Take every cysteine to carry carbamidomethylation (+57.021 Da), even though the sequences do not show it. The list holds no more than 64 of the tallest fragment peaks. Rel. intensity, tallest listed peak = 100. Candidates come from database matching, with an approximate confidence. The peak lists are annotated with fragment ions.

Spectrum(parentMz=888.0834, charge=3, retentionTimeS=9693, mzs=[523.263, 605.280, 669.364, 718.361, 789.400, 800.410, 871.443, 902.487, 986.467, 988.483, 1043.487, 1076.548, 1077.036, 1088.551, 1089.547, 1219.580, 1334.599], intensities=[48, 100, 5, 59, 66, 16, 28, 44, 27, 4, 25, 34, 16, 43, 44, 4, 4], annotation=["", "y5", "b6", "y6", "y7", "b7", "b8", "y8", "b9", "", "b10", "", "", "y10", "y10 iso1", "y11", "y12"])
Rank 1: VQRGDIMADGPSTDMGELALGQNMR
Reliability: confident
Lower-ranked matches: n/a
Modified residues: none; Elemental formula: C107H180N34O39S3; Monoisotopic mass: 2661.2309 Da; Precursor mass error: -1.0 ppm; Explained intensity: 82%; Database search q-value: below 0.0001; Source protein: DNA-directed RNA polymerase subunit beta (rpoB, Q88QP2); Neutral mass: 2661.228 Da

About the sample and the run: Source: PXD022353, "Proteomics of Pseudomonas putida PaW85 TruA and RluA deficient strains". Source species: Pseudomonas putida KT2440. Sample details: strain: PaW85 (KT2440 isogenic); material: whole cells; genotype: wild type; medium: M9 glucose + casamino acids; time: mid-log phase. The peptides result from digestion with trypsin. Analysis was carried out on LTQ Orbitrap XL.